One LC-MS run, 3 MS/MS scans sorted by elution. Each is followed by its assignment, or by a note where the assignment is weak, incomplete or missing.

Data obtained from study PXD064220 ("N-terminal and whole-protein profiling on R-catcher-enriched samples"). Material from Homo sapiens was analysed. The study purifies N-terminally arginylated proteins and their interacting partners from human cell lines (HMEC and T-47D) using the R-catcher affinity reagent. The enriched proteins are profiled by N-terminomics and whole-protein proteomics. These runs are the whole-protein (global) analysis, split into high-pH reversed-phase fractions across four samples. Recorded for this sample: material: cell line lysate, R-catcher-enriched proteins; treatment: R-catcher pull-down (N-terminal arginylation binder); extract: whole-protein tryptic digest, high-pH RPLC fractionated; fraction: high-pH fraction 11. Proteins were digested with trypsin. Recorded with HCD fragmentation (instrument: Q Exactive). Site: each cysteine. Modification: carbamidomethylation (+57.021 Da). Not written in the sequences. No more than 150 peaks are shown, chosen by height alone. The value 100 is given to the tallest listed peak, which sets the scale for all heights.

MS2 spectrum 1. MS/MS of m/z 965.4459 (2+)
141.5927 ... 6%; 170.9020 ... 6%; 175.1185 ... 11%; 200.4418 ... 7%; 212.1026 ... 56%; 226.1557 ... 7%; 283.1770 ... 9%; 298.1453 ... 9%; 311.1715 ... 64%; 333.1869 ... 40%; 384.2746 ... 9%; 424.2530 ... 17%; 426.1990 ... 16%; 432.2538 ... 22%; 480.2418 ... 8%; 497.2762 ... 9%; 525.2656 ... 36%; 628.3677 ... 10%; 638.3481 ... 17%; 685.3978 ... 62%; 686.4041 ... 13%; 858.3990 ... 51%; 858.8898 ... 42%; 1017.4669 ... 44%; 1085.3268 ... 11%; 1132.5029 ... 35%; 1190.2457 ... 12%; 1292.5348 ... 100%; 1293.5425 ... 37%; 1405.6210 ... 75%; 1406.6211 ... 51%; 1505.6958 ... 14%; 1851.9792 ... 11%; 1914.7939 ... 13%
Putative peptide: PDNVVLCLLAADEDDDR
Confidence: probable
Also possible: none found
Matched intensity: 40%
Bond coverage: 5 of 16
Precursor neutral mass: 1928.877 Da
Annotated peaks: 175.12 = y1 | 426.20 = b4 | 525.27 = b5 | 638.35 = b6 | 1132.50 = y10 | 1292.53 = y11 | 1293.54 = y11 M+1 | 1405.62 = y12 | 1406.62 = y12 M+1

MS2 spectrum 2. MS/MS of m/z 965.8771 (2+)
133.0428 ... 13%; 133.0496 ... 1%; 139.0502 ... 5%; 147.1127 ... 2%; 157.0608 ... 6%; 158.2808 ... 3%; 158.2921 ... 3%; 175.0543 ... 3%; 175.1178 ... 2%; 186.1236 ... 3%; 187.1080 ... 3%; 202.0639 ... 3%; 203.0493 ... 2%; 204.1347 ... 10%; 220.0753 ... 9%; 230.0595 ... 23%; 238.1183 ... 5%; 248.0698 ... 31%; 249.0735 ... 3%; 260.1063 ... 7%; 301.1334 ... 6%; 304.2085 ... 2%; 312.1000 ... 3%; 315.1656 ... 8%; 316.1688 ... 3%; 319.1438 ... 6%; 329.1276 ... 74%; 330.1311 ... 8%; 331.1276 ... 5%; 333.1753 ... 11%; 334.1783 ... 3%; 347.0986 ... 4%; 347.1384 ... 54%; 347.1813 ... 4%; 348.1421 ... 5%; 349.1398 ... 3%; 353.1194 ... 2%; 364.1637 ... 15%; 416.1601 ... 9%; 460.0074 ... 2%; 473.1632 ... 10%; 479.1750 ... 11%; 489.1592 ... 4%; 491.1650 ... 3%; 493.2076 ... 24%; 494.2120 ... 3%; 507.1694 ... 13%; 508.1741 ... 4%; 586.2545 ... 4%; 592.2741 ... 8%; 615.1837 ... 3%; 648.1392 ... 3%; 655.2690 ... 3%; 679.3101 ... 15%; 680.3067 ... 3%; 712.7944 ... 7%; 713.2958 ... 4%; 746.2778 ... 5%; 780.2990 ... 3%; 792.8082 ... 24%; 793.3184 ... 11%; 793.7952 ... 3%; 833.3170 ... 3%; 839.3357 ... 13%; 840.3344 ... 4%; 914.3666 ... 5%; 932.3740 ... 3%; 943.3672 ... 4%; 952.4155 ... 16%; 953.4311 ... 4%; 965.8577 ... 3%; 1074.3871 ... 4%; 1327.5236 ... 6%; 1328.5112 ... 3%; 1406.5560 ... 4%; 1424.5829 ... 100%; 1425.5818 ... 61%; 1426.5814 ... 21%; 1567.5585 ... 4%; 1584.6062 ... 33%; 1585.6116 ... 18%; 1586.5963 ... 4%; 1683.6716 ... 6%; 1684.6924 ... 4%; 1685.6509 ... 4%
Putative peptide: CSVCPD(-18.01)YDLCSVCEGK
Confidence: possible
Also possible: CSVCPDYD(-18.01)LCSVCEGK [possible]
The site of the modification is ambiguous.
Precursor neutral mass: 1929.740 Da
Annotated peaks for the first candidate: 133.04 = a1 | 147.11 = y1 | 186.12 = y2-H2O | 187.11 = y2-NH3 | 204.13 = y2 | 220.08 = a2 | 230.06 = b2-H2O | 248.07 = b2 | 249.07 = b2 M+1 | 260.11 = internal-VC | 315.17 = y3-H2O | 316.17 = y3-H2O M+1 | 319.14 = a3 | 329.13 = b3-H2O | 330.13 = b3-H2O M+1 | 333.18 = y3 | 334.18 = y3 M+1 | 347.10 = internal-CEG | 347.14 = b3 | 348.14 = b3 M+1 | 473.16 = internal-PD(-18.01)YD | 479.18 = a4 | 489.16 = b4-H2O | 493.21 = y4 | 494.21 = y4 M+1 | 507.17 = b4 | 508.17 = b4 M+1 | 586.25 = internal-PD(-18.01)YDL | 592.27 = y5 | 655.27 = y11-H2O²⁺ | 679.31 = y6 | 712.79 = y12²⁺ | 713.30 = y12²⁺ M+1 | 746.28 = internal-PD(-18.01)YDLC | 792.81 = y13²⁺ | 839.34 = y7 | 840.33 = y7 M+1 | 952.42 = y8 | 1074.39 = b9-H2O | 1327.52 = y11 | 1406.56 = y12-H2O | 1424.58 = y12 | 1425.58 = y12 M+1 | 1426.58 = y12 M+2 | 1584.61 = y13 | 1585.61 = y13 M+1 | 1683.67 = y14

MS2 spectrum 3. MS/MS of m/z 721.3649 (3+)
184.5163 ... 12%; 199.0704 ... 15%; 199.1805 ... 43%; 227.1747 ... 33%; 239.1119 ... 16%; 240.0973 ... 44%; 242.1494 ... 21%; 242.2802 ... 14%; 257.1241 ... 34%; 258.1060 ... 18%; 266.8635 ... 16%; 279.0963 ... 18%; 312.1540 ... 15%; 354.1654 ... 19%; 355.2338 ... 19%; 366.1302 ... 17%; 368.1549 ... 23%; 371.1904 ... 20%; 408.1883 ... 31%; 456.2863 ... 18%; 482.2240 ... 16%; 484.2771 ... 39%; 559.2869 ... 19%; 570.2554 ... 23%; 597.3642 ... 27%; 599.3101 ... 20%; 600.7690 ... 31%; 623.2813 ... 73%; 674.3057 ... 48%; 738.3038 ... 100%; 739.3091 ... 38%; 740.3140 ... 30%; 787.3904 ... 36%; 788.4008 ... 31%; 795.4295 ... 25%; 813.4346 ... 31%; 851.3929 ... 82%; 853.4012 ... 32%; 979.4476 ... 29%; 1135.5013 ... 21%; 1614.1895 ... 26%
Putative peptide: LLQELDTLQQQLDSQNM(+15.99)K picked at isotope +1
Confidence: confident
Also possible: none found
Matched intensity: 71%
Bond coverage: 10 of 17
Precursor neutral mass: 2161.073 Da (M+1 peak)
Annotated peaks: 199.18 = a2 | 227.17 = b2 | 240.10 = internal-QE-H2O | 242.15 = internal-LQ | 257.12 = internal-QQ | 258.11 = internal-QE | 355.23 = b3 | 371.19 = internal-LQE | 408.19 = y3 | 484.28 = b4 | 559.29 = y5-CH4SO | 597.36 = b5 | 623.28 = y5 | 674.31 = y6-CH4SO | 738.30 = y6 | 739.31 = y6 M+1 | 740.31 = y6 M+2 | 787.39 = y7-CH4SO | 788.40 = y7-CH4SO M+1 | 795.43 = b7-H2O | 813.43 = b7 | 851.39 = y7 | 979.45 = y8